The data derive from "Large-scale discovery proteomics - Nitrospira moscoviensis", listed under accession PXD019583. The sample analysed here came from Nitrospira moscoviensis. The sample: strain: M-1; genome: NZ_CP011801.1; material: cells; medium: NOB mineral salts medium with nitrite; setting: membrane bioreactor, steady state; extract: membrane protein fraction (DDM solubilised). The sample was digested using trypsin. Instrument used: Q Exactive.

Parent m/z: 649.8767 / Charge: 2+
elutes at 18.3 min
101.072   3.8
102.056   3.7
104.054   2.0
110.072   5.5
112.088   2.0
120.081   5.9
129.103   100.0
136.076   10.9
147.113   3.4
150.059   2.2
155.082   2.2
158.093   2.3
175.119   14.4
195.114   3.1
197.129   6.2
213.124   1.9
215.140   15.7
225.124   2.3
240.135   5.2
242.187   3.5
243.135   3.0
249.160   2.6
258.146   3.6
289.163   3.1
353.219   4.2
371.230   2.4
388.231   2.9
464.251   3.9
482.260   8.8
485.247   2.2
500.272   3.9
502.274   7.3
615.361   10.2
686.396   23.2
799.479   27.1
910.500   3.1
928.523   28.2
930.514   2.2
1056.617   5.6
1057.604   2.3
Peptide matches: {"ELKELALNVNR": 0.99}
Modifications: none; Formula: C56H99N17O18; Calculated monoisotopic mass: 1297.7354 Da; Intensity explained: 53%; Source protein: Uncharacterized protein (NITMOv2_3785, A0A0K2GGW2); Residues: 19-29; Species: Nitrospira moscoviensis; Measured neutral mass: 1297.739 Da; Residues whose order the peaks leave open: E1-L2
Peak annotations:
928.523	y8
799.479	y7
686.396	y6
215.140	a2
175.119	y1
615.361	y5
482.260	b4-H2O
502.274	y4
1056.617	y9
240.135	int(KE-H2O)
353.219	b3-H2O
500.272	b4
102.056	a1
258.146	int(KE)
242.187	int(LK)
289.163	y2
243.135	b2
388.231	y3
371.230	b3
158.093	y1-NH3
225.124	b2-H2O
485.247	y4-NH3
112.088	imm(R-NH3)